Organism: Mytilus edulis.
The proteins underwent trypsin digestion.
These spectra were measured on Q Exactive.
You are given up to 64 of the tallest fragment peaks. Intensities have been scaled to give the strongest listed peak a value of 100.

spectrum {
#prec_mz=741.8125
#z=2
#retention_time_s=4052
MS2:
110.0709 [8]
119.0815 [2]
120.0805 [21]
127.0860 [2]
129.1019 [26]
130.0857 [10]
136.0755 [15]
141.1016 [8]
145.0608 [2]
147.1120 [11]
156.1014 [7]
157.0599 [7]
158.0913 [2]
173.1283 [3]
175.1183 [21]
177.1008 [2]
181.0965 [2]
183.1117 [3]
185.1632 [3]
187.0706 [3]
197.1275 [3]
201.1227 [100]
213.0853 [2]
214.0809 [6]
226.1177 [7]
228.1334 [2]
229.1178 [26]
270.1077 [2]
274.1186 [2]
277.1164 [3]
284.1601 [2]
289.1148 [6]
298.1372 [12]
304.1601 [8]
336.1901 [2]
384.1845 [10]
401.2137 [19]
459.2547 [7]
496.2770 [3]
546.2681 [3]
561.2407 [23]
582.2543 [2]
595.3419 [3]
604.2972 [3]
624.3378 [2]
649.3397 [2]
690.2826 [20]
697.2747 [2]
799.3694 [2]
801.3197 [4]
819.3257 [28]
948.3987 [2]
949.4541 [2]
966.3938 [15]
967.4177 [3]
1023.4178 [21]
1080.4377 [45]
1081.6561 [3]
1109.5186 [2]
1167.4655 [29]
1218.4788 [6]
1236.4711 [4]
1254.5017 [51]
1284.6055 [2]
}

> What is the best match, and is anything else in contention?
DISSGGFEEC(+57.02)PER 99%

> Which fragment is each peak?
175.1183 is y1, 304.1601 is y2, 401.2137 is y3, 561.2407 is y4, 690.2826 is y5, 819.3257 is y6, 966.3938 is y7, 1023.4178 is y8, 1080.4377 is y9, 1167.4655 is y10, 1254.5017 is y11, 229.1178 is b2, 158.0913 is y1-NH3, 384.1845 is y3-NH3, 801.3197 is y6-H2O, 298.1372 is b3-H2O, 201.1227 is a2, 145.0608 is internal SG, 277.1164 is internal FE, 289.1148 is internal SSGG, 120.0805 is F immonium